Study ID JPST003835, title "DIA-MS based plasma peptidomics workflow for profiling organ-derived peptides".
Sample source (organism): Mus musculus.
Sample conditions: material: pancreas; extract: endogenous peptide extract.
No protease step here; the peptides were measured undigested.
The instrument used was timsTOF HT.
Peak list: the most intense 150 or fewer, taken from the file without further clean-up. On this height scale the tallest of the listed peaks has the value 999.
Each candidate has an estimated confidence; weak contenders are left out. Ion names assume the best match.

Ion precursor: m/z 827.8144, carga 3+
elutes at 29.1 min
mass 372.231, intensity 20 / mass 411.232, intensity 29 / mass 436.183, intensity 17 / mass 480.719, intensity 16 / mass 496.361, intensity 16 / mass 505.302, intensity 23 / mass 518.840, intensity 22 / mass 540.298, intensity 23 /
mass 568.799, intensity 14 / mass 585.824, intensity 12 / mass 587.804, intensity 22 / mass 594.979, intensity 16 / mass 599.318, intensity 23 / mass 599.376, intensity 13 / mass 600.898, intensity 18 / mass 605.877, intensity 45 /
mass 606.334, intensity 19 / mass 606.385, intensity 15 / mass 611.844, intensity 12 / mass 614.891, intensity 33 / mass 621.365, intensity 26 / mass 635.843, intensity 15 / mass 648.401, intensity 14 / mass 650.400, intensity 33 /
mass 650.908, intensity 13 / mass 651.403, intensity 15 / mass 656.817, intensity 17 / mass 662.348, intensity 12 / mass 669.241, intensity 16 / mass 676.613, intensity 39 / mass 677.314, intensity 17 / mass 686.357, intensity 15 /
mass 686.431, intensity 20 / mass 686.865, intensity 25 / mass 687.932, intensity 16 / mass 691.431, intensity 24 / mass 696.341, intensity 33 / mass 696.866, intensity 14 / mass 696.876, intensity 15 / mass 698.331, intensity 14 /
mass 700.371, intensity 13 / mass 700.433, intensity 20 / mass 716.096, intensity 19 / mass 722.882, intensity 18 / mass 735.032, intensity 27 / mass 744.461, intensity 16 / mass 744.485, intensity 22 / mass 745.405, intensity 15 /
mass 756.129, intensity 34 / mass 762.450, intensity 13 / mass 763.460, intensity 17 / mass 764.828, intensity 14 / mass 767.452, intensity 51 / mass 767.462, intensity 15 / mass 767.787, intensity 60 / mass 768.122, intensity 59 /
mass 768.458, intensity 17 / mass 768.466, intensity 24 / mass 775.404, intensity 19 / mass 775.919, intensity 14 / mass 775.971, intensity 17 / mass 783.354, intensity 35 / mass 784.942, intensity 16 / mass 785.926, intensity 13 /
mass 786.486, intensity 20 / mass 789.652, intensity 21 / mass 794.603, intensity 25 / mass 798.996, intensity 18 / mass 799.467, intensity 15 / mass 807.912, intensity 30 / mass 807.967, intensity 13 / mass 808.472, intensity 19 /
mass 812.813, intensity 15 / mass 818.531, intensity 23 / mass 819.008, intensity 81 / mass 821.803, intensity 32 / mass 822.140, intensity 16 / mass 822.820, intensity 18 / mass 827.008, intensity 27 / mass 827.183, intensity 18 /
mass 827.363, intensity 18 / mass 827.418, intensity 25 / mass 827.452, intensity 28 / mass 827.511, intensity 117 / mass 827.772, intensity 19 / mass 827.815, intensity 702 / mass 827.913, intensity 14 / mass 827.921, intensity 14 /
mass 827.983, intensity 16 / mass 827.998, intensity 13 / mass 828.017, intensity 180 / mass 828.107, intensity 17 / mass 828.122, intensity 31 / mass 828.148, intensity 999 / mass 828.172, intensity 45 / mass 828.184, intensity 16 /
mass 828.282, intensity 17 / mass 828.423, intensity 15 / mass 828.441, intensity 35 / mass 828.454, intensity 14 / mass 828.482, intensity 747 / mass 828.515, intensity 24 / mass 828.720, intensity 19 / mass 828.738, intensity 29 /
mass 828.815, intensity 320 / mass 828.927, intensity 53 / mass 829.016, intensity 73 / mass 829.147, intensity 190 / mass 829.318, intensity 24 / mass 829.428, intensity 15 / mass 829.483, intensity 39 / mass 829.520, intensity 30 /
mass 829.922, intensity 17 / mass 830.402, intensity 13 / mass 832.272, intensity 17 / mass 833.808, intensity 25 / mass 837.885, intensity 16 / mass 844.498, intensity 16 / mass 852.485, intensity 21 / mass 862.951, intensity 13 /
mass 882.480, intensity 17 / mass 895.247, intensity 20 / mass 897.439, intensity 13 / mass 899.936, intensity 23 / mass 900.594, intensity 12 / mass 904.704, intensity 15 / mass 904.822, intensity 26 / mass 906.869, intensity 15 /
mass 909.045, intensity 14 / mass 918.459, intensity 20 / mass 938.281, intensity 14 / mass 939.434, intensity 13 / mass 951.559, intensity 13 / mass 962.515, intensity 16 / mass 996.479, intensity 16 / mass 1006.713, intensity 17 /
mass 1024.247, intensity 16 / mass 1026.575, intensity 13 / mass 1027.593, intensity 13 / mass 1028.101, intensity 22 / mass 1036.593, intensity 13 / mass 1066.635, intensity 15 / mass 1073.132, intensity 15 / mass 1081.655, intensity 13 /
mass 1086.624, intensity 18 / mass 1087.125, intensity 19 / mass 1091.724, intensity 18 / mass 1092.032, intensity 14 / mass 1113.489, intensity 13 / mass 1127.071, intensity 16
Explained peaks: b4 at 496.361, b11²⁺ at 614.891, b12²⁺ +A at 650.400, b15²⁺ +VSE at 807.967, b21²⁺ at 1086.624, y13-H2O²⁺ at 686.865, b7-NH3 at 762.450, b11-H2O²⁺ at 605.877, b13-NH3²⁺ at 691.431, b15-NH3²⁺ at 799.467, b20-NH3²⁺ at 1027.593, prec-H2O³⁺ at 821.803, prec³⁺ at 827.815, b15²⁺ iso1 at 808.472, prec-H2O³⁺ iso1 at 822.140, b20-NH3²⁺ iso1 at 1028.101, b21²⁺ iso1 at 1087.125
Sequences that fit:
1. RLLLPGELAKHAVSEGTKAVTKY (tentative)